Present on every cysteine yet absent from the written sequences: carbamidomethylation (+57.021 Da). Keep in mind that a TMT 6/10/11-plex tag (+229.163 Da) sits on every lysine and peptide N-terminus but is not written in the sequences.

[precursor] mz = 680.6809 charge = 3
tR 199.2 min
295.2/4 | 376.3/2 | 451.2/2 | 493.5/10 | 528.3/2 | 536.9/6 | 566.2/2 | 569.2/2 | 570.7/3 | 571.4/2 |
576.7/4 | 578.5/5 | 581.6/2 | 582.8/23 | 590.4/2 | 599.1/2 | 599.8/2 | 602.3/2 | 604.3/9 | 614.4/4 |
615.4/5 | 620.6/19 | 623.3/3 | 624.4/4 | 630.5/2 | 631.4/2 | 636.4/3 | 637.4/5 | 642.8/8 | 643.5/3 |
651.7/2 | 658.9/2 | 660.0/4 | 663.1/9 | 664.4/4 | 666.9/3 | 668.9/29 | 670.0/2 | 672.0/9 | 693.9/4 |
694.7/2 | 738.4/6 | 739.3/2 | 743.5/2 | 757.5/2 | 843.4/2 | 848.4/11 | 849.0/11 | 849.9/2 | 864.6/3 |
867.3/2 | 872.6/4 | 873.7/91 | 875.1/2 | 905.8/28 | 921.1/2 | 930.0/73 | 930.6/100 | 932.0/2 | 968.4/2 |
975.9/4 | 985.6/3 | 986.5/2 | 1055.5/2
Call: ITALEDISTEDGDRLY [0.99]
Calculated monoisotopic mass: 2039.0262 Da | Precursor mass error: -2.6 ppm | Backbone bonds with an ion: 9 of 15 | Source protein: Centromere/kinetochore protein zw10 homolog (Zw10, Q4V8C2) | Stretches of unproven order: I1-D6, G12-D13
Peak annotations: {"y2": 295.2, "y3": 451.2, "b7²⁺": 493.5, "b8²⁺": 536.9, "y5": 623.3, "y6": 738.4, "y6+i": 739.3, "y7": 867.3, "b6": 872.6, "b14²⁺": 873.7, "b15²⁺": 930.0, "b7": 985.6, "b7+i": 986.5, "y9": 1055.5}

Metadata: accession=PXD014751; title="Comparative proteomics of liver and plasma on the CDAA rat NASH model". Source species: Rattus norvegicus. Sample conditions: strain: Han Wistar (RjHan:WI); time: 12 weeks on diet; diet: CDAA and CSAA animals mixed in one TMT plex. Digestion: trypsin. Note that the data were acquired on Orbitrap Fusion Lumos with CID fragmentation. The fragment scans are low resolution (about ±0.5 m/z).